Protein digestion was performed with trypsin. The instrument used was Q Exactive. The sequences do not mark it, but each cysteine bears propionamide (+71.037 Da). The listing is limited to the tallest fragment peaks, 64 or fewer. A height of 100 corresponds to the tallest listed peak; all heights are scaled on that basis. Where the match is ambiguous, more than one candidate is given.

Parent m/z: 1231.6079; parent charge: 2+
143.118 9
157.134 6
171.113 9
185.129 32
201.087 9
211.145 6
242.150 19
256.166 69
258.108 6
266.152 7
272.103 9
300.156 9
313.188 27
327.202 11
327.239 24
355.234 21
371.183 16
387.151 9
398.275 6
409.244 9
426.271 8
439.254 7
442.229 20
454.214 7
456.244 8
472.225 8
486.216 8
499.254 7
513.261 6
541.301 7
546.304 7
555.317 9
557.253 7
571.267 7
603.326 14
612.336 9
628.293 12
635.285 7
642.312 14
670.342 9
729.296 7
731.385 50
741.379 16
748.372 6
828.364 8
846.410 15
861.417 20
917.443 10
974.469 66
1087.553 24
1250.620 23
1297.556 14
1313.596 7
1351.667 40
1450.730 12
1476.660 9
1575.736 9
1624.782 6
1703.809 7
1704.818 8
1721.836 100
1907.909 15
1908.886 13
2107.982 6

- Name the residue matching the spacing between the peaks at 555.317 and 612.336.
  They sit 57.019 apart, and that matches glycine (G) (residue mass 57.021).

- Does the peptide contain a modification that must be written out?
  No modifications to list.

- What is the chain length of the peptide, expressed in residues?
  It has 24 residues.

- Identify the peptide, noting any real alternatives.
  1) IAAVAEGEPCVTYIGADGAGHYVK [very high, 99%]

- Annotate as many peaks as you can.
  143.12  int. AV-CO
157.13  a2
171.11  int. AV
185.13  b2
201.09  int. AE
242.15  int. AAV
256.17  b3
258.11  int. AEG
300.16  int. VAE
313.19  int. AAVA
327.24  a4
355.23  b4
387.15  int. AEGE
398.28  a5
409.24  y3
426.27  b5
472.23  int. PCVT
546.30  y4
555.32  b6
603.33  y5
612.34  b7
635.29  int. PCVTY
731.39  y7
741.38  b8
748.37  int. PCVTYI
846.41  y8
861.42  y16²⁺
917.44  y9
974.47  y10
1087.55  y11
1250.62  y12
1351.67  y13
1450.73  y14
1624.78  y15
1703.81  y16-H2O
1704.82  y16-NH3
1721.84  y16
1907.91  y18
2107.98  y20